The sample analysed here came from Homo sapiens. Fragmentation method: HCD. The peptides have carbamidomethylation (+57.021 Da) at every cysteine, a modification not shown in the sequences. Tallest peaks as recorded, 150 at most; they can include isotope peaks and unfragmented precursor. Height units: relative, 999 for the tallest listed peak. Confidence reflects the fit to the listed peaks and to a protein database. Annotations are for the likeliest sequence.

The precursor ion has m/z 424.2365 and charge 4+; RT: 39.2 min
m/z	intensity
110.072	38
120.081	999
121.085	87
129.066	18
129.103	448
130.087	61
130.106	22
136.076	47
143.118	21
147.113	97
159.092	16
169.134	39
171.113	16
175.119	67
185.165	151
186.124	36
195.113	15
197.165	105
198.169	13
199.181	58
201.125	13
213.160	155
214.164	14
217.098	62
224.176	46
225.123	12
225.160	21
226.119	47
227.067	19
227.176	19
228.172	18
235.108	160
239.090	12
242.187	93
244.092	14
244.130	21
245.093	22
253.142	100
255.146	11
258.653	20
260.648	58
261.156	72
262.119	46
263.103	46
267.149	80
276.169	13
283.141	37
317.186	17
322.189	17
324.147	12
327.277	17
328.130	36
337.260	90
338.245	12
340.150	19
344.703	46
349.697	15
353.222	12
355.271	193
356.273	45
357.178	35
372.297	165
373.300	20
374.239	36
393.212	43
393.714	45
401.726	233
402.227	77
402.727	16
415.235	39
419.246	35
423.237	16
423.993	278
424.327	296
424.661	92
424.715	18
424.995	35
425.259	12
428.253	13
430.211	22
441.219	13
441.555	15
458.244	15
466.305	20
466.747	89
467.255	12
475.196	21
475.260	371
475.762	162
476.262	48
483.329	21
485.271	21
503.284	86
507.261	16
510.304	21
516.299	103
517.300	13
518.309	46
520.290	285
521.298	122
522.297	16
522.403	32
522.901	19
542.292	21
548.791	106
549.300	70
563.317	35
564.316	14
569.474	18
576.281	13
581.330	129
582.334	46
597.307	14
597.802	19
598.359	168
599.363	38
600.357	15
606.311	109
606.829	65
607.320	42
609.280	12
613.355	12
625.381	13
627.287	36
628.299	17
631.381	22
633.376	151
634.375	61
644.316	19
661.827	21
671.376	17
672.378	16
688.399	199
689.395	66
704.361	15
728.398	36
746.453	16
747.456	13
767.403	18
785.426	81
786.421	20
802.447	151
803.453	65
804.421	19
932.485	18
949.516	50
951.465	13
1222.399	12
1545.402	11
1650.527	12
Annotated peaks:
y1	147.113
y2	261.156
y3	374.239
y4	503.284
y5	631.381
y6	688.399
y6²⁺	344.703
y7	802.447
y7²⁺	401.726
y8	949.516
y8²⁺	475.260
y9²⁺	548.791
y10²⁺	606.311
b2	242.187
b3	355.271
b4	483.329
b5	598.359
y1-H2O	129.103
y1-NH3	130.087
y2-NH3	244.130
y4-H2O	485.271
y6-NH3	671.376
y7-NH3	785.426
y7-NH3²⁺	393.212
y8-NH3	932.485
y8-NH3²⁺	466.747
y10-H2O²⁺	597.307
y10-NH3²⁺	597.802
y11-NH3²⁺	661.827
b2-H2O	224.176
b2-NH3	225.160
b3-H2O	337.260
b3-NH3	338.245
b3-H2O²⁺	169.134
b4-NH3	466.305
b5-NH3	581.330
b6-NH3	728.398
a3	327.277
internal GK	186.124
internal LL-CO	199.181
internal LL	227.176
internal DF-CO	235.108
internal QD	244.092
internal FN	262.119
internal DF	263.103
internal LQD	357.178
internal GKEL	428.253
F immonium	120.081
F immonium+i	121.085
y1-H2O+i	130.106
b3+i	356.273
y7²⁺+i	402.227
y7²⁺+2i	402.727
y8²⁺+i	475.762
y8²⁺+2i	476.262
b5-NH3+i	582.334
b5+i	599.363
y7+i	803.453
Peptide call: KLLQDFFNGKELNK
Probability: 99%
Mods: none
Theoretical neutral mass: 1692.9199 Da
Error: -1.8 ppm
Backbone bonds with an ion: 12 of 13
Order not shown by the fragments: K1-L2